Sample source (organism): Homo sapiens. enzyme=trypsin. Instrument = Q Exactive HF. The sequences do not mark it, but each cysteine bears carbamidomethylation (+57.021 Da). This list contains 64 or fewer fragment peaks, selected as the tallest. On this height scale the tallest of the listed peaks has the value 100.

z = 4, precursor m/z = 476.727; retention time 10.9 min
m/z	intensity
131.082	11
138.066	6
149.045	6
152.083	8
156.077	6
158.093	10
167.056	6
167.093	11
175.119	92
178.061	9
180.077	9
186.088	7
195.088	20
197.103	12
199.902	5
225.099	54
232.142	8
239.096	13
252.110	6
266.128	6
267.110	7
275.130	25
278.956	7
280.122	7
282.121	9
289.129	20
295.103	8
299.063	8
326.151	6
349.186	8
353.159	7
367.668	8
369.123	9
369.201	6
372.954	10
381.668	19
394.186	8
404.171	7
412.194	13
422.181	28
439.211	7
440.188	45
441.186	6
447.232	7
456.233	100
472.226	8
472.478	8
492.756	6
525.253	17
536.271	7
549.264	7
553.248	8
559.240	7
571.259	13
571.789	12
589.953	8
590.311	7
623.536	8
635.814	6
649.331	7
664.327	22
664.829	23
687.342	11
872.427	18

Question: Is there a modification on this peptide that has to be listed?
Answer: None.

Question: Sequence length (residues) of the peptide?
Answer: It contains 19 residues.

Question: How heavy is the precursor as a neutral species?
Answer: Mass (neutral) 1902.879 Da, computed as (m/z − 1.00728) × 4.

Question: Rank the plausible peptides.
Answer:
1. HSGTGHGQASSAVRDSGHR: secure

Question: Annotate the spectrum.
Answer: {"y4": 456.233, "y1": 175.119, "b2": 225.099, "b5": 440.188, "b5-H2O": 422.181, "y13++ 13C": 664.829, "y13++": 664.327, "b6++": 289.129, "internal GH": 195.088, "b8++": 381.668, "y5": 571.259, "a5": 412.194, "y11++": 571.789, "a2": 197.103, "internal GH-CO": 167.093, "y1-NH3": 158.093, "b3": 282.121, "internal HGQA": 394.186, "parent-H2O++++ 13C": 472.478, "y5-H2O": 553.248, "parent-H2O++++": 472.226, "b6-H2O++": 280.122, "internal GTGH": 353.159, "y4-NH3": 439.211, "b6-H2O": 559.240, "y10++": 536.271, "internal GQ": 186.088, "internal GHG": 252.110, "y12++": 635.814, "y3": 369.201, "y9++": 492.756}

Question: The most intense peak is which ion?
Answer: m/z 456.233 is assigned as y4, that is, the last 4 residues (SGHR), charge 1+.

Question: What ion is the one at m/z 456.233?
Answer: At m/z 456.233 the ion is y4, which denotes the last 4 residues (SGHR), charge 1+.

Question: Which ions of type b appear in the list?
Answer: b2, b3, b5, b6 and b8.